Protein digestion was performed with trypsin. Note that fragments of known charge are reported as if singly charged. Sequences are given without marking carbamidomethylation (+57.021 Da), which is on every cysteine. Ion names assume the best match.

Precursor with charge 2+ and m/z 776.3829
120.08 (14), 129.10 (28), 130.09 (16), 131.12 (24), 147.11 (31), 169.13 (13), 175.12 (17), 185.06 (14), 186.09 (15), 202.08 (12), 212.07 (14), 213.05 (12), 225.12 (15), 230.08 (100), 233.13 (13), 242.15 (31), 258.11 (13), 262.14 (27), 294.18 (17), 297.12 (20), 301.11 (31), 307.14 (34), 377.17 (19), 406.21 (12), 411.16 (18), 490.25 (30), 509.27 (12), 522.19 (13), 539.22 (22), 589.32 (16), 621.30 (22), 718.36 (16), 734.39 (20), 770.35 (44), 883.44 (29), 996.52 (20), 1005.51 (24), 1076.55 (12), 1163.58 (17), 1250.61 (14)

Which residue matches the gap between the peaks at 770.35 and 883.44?
A gap of 113.09 fits leucine or isoleucine (L/I), residue mass 113.08.

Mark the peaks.
immonium F at 120.08, y1-H2O at 129.10, y1-NH3 at 130.09, y1 at 147.11, b2 at 186.09, y2 at 294.18, b3-NH3 at 297.12, y7-NH3^2+ at 377.17, b4-NH3 at 411.16, y9-NH3^2+ at 490.25, y5 at 509.27, b5-NH3 at 539.22, y7 at 770.35, y8 at 883.44, y9 at 996.52

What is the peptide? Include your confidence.
QGQNQLITCSGAFK (confidence 99%)

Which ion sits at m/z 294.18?
Ion y2 is the peak at m/z 294.18: the last 2 residues (FK), charge 1+.

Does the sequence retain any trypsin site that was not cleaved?
It has none.